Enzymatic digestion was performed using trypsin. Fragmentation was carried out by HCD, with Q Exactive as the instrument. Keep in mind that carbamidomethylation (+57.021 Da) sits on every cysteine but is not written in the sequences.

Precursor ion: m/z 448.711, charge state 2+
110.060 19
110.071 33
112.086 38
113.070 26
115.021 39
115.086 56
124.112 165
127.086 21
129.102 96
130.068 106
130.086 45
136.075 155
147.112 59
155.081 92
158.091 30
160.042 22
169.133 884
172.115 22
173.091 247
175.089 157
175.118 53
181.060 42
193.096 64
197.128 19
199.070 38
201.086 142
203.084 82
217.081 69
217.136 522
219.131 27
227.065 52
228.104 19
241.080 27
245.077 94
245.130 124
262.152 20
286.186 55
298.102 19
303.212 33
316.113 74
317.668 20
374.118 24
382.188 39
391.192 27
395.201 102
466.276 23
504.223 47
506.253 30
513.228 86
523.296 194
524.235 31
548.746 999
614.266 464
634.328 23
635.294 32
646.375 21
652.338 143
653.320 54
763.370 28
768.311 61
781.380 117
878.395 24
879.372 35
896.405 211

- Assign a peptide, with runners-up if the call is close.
  1) DEEGYRK (0.90)

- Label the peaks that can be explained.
  147.112  y1
303.212  y2
466.276  y3
523.296  y4
262.152  y4²⁺
652.338  y5
781.380  y6
391.192  y6²⁺
245.077  b2
374.118  b3
129.102  y1-H2O
130.086  y1-NH3
286.186  y2-NH3
634.328  y5-H2O
317.668  y5-H2O²⁺
763.370  y6-H2O
382.188  y6-H2O²⁺
227.065  b2-H2O
217.081  a2
896.405  prec
112.086  R-NH3 immonium
136.075  Y immonium